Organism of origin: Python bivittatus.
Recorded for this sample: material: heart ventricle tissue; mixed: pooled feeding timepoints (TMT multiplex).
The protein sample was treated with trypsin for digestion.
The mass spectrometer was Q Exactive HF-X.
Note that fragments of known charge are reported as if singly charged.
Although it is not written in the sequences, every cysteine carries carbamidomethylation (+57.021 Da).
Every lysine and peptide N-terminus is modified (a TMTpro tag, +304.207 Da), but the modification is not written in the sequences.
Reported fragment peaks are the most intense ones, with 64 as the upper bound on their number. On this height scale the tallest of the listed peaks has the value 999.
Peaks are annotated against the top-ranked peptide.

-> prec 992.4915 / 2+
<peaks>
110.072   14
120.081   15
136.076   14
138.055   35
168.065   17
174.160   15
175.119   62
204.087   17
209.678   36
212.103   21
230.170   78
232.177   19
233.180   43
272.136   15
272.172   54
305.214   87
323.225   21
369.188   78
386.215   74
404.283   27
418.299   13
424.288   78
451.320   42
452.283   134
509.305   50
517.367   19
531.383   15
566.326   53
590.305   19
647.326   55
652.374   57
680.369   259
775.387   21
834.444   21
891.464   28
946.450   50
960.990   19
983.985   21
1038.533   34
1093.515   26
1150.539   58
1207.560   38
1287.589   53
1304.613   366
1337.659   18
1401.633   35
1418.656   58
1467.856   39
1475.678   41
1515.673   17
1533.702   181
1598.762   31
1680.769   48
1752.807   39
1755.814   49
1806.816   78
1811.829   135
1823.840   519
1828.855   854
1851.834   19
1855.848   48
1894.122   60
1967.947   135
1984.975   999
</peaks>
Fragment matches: y13 = 1304.613, b4 = 680.369, b1 = 452.283, tag ion = 305.214, a1 = 424.288, y3-NH3 = 369.188, y3 = 386.215, y1 = 175.119, y11 = 1150.539, y14 = 1418.656, a4 = 652.374, y6 = 647.326, y13-NH3 = 1287.589, b3 = 566.326, y9 = 946.450, b2 = 509.305, y15 = 1475.678, y12 = 1207.560, y14-NH3 = 1401.633, b8 = 1038.533, b14 = 1598.762, b7 = 891.464, y10 = 1093.515, int PGG = 212.103, y7 = 775.387, parent-NH3 2+ = 983.985, b6 = 834.444, y5 = 590.305, b11 = 1337.659, y16-NH3 = 1515.673, y2-NH3 = 272.136, imm(F) = 120.081
Ranking:
1. FGGNPGGFGNQGGFPNR (0.99)
PTMs: only the fixed ones | Monoisotopic mass: 1982.9672 Da | Mass error: +0.6 ppm | Intensity explained: 35% | Neutral mass: 1982.968 Da